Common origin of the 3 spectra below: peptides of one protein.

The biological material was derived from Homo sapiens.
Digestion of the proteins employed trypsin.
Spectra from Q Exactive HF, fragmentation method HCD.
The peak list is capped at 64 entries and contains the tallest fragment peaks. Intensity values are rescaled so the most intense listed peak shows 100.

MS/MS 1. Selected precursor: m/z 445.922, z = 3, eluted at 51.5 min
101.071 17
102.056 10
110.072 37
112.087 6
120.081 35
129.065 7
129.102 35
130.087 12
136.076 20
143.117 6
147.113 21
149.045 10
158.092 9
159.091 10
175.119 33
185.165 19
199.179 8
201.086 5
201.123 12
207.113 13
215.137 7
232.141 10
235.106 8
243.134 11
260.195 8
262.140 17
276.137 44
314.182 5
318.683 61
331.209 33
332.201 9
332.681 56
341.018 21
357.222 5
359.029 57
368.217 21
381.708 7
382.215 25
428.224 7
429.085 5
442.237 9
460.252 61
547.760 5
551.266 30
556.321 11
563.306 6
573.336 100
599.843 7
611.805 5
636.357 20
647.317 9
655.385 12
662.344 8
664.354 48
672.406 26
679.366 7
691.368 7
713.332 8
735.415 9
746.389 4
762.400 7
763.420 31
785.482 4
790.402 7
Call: HREQLVIEVGR
Certainty: 99%
Fragment assignments:
* 573.336 = y5
* 460.252 = y4
* 332.681 = b5++
* 664.354 = b5
* 276.137 = b4++
* 110.072 = Imm-H
* 175.119 = y1
* 331.209 = y3
* 763.420 = b6
* 551.266 = b4
* 672.406 = y6
* 382.215 = b6++
* 636.357 = a5
* 101.071 = Imm-Q
* 243.134 = IE internal
* 232.141 = y2
* 102.056 = Imm-E
* 158.092 = y1-NH3
* 442.237 = y4-H2O
* 215.137 = IE-CO internal
* 599.843 = y10++
* 112.087 = Imm-R-NH3
* 314.182 = y3-NH3
* 785.482 = y7
* 746.389 = b6-NH3

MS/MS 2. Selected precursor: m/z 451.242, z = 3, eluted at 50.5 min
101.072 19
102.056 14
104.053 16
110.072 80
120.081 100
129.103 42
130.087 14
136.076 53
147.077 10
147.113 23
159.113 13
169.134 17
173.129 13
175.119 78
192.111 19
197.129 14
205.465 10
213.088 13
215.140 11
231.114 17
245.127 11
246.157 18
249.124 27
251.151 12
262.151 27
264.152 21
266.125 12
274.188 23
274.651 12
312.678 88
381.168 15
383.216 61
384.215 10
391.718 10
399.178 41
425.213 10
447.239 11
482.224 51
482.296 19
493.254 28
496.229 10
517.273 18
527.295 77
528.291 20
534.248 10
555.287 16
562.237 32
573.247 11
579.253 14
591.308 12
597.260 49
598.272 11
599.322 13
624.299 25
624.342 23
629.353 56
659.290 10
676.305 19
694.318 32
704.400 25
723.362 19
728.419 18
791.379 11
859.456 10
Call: AGHQVMVFVHAR
Certainty: 99%
Fragment assignments:
* 120.081 = Imm-F
* 110.072 = Imm-H
* 175.119 = y1
* 383.216 = y3
* 629.353 = y5
* 493.254 = b5
* 624.299 = b6
* 723.362 = b7
* 192.111 = y3++
* 101.072 = a2
* 246.157 = y2
* 728.419 = y6
* 104.053 = Imm-M
* 266.125 = b3
* 859.456 = y7

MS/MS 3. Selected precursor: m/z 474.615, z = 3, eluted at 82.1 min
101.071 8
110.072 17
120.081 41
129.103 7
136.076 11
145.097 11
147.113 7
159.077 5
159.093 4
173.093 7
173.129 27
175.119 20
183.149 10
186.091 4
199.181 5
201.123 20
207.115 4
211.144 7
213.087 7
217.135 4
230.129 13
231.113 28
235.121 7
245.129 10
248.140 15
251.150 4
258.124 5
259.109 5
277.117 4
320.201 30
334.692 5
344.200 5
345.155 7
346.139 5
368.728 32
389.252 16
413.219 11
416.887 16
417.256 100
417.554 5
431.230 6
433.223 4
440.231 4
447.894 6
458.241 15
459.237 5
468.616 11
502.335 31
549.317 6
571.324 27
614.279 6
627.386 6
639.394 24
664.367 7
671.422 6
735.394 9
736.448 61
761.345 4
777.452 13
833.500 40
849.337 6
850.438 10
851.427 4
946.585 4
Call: QFSILPPHILTR
Certainty: 99%
Fragment assignments:
* 417.256 = y7++
* 736.448 = y6
* 120.081 = Imm-F
* 833.500 = y7
* 368.728 = y6++
* 502.335 = y4
* 320.201 = y5++
* 173.129 = SI-CO internal
* 571.324 = b5-H2O
* 639.394 = y5
* 201.123 = SI internal
* 175.119 = y1
* 110.072 = Imm-H
* 389.252 = y3
* 248.140 = a2
* 458.241 = b4-H2O
* 183.149 = LP-CO internal
* 101.071 = a1
* 211.144 = LP internal
* 345.155 = b3-H2O
* 235.121 = PH internal
* 346.139 = b3-NH3
* 258.124 = b2-H2O
* 259.109 = b2-NH3
* 946.585 = y8
* 251.150 = HI internal

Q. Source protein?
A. Activating signal cointegrator 1 complex subunit 3 (ASCC3, Q8N3C0).